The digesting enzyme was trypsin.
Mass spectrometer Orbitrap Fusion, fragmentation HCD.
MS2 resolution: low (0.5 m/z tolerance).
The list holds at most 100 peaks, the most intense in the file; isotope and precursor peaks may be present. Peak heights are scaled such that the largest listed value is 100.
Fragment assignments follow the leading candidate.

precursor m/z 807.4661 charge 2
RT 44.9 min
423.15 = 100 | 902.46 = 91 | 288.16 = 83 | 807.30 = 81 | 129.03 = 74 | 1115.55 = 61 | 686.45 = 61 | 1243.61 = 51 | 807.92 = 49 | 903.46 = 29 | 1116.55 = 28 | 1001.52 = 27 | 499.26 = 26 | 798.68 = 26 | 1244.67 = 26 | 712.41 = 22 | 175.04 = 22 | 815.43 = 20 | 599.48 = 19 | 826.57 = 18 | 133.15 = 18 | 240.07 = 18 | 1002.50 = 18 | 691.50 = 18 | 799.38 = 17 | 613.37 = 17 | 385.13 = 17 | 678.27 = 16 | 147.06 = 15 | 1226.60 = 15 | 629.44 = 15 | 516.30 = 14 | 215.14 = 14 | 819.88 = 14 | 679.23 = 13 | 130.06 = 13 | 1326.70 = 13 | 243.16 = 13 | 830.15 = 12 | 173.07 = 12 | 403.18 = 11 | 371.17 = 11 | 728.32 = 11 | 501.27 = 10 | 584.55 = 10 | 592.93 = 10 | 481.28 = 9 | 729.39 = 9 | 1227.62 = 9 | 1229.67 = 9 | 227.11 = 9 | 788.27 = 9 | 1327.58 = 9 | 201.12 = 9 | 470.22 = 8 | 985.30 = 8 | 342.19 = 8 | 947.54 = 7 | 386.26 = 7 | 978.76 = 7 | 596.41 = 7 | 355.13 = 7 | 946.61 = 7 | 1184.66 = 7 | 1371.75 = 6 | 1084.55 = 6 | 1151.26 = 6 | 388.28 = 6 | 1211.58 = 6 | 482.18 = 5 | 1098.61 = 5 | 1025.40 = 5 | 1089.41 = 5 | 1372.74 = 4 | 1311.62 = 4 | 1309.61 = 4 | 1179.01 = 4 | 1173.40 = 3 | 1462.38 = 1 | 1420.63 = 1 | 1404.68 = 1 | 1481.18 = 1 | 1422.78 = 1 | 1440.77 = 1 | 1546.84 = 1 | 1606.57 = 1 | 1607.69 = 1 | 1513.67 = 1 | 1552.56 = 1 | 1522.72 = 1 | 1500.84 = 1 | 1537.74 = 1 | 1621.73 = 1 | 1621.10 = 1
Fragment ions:
- y1+ +R, 175.04
- y2+ +L, 288.16
- y3+ +D, 403.18
- y4+ +I, 516.30
- y5+ +I, 629.44
- y6+ +V, 728.32
- y7+ +S, 815.43
- y8+ +S, 902.46
- y9+ +V, 1001.52
- y9++, 501.27
- y10+ +N, 1115.55
- y11+ +Q, 1243.61
- y12+ +K, 1371.75
- y12++, 686.45
- b2+ +LE, 243.16
- b3+ +K, 371.17
- b4+ +Q, 499.26
- b6+ +NV, 712.41
- b7+ +S, 799.38
- b11+, 1211.58
- b12+ +D, 1326.70
- y3-H2O+, 385.13
- y11-NH3+, 1226.60
- b4-H2O+, 481.28
- b5-NH3+, 596.41
- b12-NH3+, 1309.61
- a2+, 215.14
- b5+ or y11-H2O++, 613.37
- parent-H2O++, 798.68
- y8+ isotope, 903.46
- y9+ isotope, 1002.50
- y10+ isotope, 1116.55
- y11-NH3+ isotope, 1227.62
- y11+ isotope, 1244.67
- b12+ isotope, 1327.58
- y12+ isotope, 1372.74
Putative peptide: LEKQNVSSVIIDLR (confidence 95%)
PTMs: none; Formula: C70H124N20O23; Theoretical neutral mass: 1612.9148 Da; Explained intensity: 55%; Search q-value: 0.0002; Neutral mass: 1612.918 Da; Order not shown by the fragments: L1-E2